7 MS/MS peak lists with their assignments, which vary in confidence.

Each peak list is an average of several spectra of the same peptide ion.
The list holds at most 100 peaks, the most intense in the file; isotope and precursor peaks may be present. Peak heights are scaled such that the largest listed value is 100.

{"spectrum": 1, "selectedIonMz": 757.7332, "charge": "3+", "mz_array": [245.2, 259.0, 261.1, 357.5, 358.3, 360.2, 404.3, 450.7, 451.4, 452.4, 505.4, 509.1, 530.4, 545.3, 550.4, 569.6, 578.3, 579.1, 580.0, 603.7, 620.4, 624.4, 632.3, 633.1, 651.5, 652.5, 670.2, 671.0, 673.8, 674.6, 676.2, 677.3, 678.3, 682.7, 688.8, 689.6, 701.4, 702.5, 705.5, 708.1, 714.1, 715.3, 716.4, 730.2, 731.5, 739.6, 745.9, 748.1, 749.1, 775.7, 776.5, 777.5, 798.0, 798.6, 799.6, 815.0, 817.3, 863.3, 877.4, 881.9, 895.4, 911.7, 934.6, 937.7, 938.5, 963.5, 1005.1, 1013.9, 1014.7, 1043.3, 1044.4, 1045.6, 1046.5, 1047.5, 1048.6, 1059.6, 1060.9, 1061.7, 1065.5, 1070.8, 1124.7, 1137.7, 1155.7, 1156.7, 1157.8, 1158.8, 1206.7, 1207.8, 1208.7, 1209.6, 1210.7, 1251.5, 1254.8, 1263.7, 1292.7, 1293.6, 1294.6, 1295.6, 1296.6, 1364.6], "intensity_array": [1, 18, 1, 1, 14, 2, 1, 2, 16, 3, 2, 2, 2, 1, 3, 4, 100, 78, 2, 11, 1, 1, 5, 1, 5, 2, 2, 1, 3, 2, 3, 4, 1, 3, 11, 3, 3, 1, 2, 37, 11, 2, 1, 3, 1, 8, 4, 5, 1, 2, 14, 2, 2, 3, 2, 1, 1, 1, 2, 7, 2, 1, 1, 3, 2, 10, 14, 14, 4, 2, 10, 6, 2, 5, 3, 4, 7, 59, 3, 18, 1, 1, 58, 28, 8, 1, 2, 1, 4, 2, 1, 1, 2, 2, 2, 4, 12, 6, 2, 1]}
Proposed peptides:
#1 [iTRAQ8plex]-VSGEVPWFGIEQEYTLL 90%
Modifications: an iTRAQ 8-plex tag on the N-terminus | Stretches of unproven order: V1-E4, P6-W7, E11-Y14
Ions assigned:
895.4	y7
1065.5	y9
677.3	b4
776.5	b5
1059.6	b7
603.7	b8^2
632.3	b9^2
688.8	b10^2
963.5	b14^2
1013.9	b15^2
1070.8	b16^2
877.4	y7-H2O
1047.5	y9-H2O
1005.1	b15-H2O^2
1061.7	b16-H2O^2
678.3	b4 isotope
777.5	b5 isotope
1048.6	y9-H2O isotope

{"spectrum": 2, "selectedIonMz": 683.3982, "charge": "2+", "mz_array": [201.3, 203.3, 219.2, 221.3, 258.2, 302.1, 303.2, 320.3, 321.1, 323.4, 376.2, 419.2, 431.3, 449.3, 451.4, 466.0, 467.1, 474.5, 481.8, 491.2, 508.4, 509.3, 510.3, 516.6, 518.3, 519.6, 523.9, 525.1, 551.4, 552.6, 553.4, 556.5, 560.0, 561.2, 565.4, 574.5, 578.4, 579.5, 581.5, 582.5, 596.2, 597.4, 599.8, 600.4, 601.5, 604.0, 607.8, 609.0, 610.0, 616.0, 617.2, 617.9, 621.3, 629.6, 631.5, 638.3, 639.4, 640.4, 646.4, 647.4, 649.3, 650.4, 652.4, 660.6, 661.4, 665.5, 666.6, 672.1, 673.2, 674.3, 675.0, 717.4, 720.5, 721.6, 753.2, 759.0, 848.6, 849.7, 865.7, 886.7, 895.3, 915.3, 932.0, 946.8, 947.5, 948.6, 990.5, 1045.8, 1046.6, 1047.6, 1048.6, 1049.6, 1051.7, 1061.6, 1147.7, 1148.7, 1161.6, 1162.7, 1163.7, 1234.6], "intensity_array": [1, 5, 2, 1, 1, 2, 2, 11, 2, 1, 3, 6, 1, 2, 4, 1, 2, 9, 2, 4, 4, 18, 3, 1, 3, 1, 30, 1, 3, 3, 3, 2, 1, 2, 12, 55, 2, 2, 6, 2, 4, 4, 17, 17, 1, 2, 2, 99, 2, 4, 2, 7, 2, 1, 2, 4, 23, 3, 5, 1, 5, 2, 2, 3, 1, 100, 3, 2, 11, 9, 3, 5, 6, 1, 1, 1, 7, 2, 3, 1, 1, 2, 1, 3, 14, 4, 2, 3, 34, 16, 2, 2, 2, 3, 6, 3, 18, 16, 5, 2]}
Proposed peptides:
#1 [iTRAQ8plex]-ASSVAQVVTSL 90%
Modifications: an iTRAQ 8-plex tag on the N-terminus | Stretches of unproven order: S2-V4, S10-L11
Ions assigned:
219.2	y2
320.3	y3
419.2	y4
518.3	y5
646.4	y6
717.4	y7
990.5	y10
376.2	b1
649.3	b4
720.5	b5
848.6	b6
947.5	b7
1046.6	b8
1147.7	b9
621.3	a4
647.4	y6 isotope
650.4	b4 isotope
721.6	b5 isotope
849.7	b6 isotope
948.6	b7 isotope
1047.6	b8 isotope
1148.7	b9 isotope

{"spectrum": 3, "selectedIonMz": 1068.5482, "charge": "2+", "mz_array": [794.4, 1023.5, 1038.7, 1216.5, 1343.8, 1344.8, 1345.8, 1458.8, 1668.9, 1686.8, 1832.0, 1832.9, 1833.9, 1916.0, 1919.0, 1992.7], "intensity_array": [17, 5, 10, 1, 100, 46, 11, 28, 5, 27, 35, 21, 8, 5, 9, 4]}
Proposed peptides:
#1 [iTRAQ8plex]-FPEN[Deamidated]FTGC[Carbamidomethyl]QDLAK[iTRAQ8plex] 85%
#2 anything else 15%
Modifications: an iTRAQ 8-plex tag on the N-terminus, deamidation on N4, carbamidomethylation on C8 and an iTRAQ 8-plex tag on K13 | Stretches of unproven order: F1-P2, F5-G7, C8-K13
Ions assigned:
1038.7	y6
1343.8	y9
1458.8	y10
794.4	y11^2
1023.5	b6-H2O
1668.9	b12-NH3
1344.8	y9 isotope

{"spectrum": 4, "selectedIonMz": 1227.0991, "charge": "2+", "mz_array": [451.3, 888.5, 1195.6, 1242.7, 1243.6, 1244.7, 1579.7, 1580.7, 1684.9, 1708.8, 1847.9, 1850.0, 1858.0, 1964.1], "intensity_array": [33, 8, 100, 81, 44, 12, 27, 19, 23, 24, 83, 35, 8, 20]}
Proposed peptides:
#1 [iTRAQ8plex]-WDYFYDQGAEEFFK[iTRAQ8plex] 90%
Modifications: an iTRAQ 8-plex tag on the N-terminus and an iTRAQ 8-plex tag on K14 | Stretches of unproven order: W1-D2, F4-E10
Ions assigned:
451.3	y1
1684.9	y11
1847.9	y12
1579.7	b10
1708.8	b11
1242.7	y8-NH3
888.5	a4
1243.6	y8-NH3 isotope
1580.7	b10 isotope

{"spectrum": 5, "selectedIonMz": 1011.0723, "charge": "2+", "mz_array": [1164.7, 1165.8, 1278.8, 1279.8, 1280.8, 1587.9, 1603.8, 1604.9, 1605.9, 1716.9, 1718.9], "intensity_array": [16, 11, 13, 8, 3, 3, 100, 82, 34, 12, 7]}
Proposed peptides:
#1 [iTRAQ8plex]-LPEVNPYVSPSLFVR 60%
#2 anything else 40%
Ions assigned:
1164.7	y10
1278.8	y11
1603.8	y14
1165.8	y10 isotope
1279.8	y11 isotope
1604.9	y14 isotope

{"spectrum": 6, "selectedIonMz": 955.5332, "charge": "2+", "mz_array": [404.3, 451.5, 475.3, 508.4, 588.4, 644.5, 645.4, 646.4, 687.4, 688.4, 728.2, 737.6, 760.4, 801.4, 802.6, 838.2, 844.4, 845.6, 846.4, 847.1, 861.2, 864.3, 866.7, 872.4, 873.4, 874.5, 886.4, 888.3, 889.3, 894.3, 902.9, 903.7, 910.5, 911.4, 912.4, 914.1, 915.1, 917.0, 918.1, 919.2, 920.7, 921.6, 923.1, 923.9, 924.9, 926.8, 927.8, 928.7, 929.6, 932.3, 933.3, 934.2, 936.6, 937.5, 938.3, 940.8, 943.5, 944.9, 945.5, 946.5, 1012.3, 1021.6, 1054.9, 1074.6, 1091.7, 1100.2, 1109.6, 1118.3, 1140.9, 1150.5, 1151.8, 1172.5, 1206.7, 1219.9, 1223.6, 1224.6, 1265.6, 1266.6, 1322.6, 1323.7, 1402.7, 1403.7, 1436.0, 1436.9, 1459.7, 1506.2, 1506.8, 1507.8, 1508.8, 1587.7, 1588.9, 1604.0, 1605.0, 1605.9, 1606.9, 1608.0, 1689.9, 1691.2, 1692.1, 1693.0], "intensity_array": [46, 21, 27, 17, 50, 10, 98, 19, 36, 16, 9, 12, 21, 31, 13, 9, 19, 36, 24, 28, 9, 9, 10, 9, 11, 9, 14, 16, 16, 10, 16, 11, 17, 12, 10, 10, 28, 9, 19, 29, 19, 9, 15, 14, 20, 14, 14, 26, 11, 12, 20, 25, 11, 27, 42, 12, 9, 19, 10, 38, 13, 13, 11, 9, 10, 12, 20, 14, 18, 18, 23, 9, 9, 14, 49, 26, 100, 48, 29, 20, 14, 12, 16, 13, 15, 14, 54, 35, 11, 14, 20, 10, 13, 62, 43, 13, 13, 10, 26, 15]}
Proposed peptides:
#1 [iTRAQ8plex]-VALVNYGEDHGK[iTRAQ8plex] 99%
Modifications: an iTRAQ 8-plex tag on the N-terminus and an iTRAQ 8-plex tag on K12 | Stretches of unproven order: Y6-G7
Ions assigned:
508.4	y2
645.4	y3
760.4	y4
1109.6	y7
1223.6	y8
1322.6	y9
1506.8	y11
404.3	b1
475.3	b2
588.4	b3
687.4	b4
801.4	b5
1021.6	b7
1150.5	b8
1265.6	b9
1402.7	b10
1459.7	b11
872.4	y5-NH3
646.4	y3 isotope
688.4	b4 isotope
802.6	b5 isotope
1224.6	y8 isotope
1266.6	b9 isotope
1323.7	y9 isotope
1403.7	b10 isotope
1507.8	y11 isotope

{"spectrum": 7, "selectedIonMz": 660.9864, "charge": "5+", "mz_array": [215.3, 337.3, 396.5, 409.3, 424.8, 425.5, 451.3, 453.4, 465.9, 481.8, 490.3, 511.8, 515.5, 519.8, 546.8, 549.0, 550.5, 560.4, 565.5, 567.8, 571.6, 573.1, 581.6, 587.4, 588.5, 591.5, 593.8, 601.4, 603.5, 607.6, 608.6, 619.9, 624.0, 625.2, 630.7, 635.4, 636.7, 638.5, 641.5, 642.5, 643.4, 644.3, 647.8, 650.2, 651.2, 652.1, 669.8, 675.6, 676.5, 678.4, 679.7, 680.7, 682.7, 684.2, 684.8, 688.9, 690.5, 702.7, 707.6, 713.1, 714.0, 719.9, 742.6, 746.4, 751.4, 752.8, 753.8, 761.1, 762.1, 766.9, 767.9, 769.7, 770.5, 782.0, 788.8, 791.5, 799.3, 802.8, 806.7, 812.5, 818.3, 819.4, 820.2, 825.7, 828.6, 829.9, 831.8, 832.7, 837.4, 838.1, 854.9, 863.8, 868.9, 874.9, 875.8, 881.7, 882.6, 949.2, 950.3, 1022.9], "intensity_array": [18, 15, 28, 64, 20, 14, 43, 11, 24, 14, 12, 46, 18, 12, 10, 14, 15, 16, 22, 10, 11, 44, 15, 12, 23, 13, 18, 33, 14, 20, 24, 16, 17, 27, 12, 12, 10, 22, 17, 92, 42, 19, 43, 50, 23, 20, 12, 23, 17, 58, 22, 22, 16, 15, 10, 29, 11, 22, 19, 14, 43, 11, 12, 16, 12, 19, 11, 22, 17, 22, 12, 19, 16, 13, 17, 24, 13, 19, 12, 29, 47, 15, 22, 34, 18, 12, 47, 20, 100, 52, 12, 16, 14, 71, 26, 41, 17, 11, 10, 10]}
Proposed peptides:
#1 [iTRAQ8plex]-FLILGGGSLLTYVSAN[Deamidated]STGDVLPIK[iTRAQ8plex]R 99%
Modifications: an iTRAQ 8-plex tag on the N-terminus, deamidation on N16 and an iTRAQ 8-plex tag on K25 | Stretches of unproven order: F1-I3, G5-L9, L10-T11, S14-T18, D20-L22, P23-I24, K25-R26
Ions assigned:
607.6	y2
409.3	y4^2
573.1	y7^2
601.4	y8^2
831.8	y13^2
881.7	y14^2
642.5	y15^3
714.0	y17^3
678.4	b3
791.5	b4
820.2	b13^2

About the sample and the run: The sample comes from Arabidopsis thaliana. Fragmented by CID. Fragment masses are of low resolution, good to about 0.5 m/z.